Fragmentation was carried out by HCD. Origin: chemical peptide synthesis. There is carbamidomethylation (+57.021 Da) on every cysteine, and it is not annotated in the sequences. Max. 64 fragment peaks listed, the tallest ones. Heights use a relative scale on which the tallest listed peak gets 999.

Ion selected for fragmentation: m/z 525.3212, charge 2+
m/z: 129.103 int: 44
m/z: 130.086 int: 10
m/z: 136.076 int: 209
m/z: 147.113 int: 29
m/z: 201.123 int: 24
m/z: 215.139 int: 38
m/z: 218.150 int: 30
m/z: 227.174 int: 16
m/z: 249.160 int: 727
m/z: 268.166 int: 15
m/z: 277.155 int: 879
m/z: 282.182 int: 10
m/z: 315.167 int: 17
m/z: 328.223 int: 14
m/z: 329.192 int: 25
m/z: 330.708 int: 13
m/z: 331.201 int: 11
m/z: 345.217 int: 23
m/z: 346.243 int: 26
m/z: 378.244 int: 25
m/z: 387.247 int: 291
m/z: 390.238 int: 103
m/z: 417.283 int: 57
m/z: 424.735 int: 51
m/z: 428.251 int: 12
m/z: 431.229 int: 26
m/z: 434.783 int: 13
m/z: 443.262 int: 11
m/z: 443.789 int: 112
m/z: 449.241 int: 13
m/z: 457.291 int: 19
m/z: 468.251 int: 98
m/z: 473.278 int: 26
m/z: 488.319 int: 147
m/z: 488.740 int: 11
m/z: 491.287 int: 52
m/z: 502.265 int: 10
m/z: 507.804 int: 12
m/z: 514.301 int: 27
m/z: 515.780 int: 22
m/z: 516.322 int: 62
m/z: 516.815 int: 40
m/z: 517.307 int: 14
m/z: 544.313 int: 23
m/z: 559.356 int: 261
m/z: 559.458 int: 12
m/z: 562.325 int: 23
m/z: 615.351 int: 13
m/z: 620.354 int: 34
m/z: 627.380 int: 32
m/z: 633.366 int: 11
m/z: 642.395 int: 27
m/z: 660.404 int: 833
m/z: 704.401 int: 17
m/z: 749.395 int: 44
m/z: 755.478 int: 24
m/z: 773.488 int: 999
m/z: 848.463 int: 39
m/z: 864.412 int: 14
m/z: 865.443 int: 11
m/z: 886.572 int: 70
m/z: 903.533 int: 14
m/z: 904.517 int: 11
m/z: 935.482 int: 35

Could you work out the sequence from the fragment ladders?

The precursor's neutral mass is 1048.628 Da, given m/z 525.3212 and charge 2+.

y ladder from the C-terminus, baseline water + proton = 19.018:
y1 147.113: +128.095 = K
y2 218.150: +71.037 = A
y3 346.243: +128.093 = K
y4 417.283: +71.040 = A
y5 488.319: +71.036 = A
y6 559.356: +71.037 = A
y7 660.404: +101.048 = T
y8 773.488: +113.084 = L/I
y9 886.572: +113.084 = L/I
What remains between the final y ion and the whole peptide (MH+)? 163.06 = Y

We read the b series from the N-terminus, starting from a proton (1.007):
b2 277.155: +276.148 = a mass that would fit L/I + Y
b3 390.238: +113.083 = L/I
b4 491.287: +101.049 = T
b5 562.325: +71.038 = A
b6 633.366: +71.041 = A
b7 704.401: +71.035 = A
b9 903.533: +199.132 = a mass that would fit A + K
Beyond the last b ion, up to the whole peptide (MH+, less water): 128.09 = K

Calculated mass 1048.628 Da; matched peptide YLITAAAKAK. Note that the steps do not separate L from I.

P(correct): 99%
Assigned peaks:
y1 147.11
y2 218.15
y3 346.24
y4 417.28
y5 488.32
y6 559.36
y7 660.40
y7(2+) 330.71
y8 773.49
y8(2+) 387.25
y9 886.57
y9(2+) 443.79
b2 277.16
b3 390.24
b4 491.29
b5 562.33
b6 633.37
b7 704.40
b9 903.53
y1-H2O 129.10
y1-NH3 130.09
y2-NH3 201.12
y7-H2O 642.40
y8-H2O 755.48
y8-H2O(2+) 378.24
y9-H2O(2+) 434.78
b4-H2O 473.28
b5-H2O 544.31
b6-H2O 615.35
b9-H2O(2+) 443.26
a2 249.16
int(IT) 215.14
int(LI) 227.17
int(TAAA) 315.17
int(LIT) 328.22
imm(Y) 136.08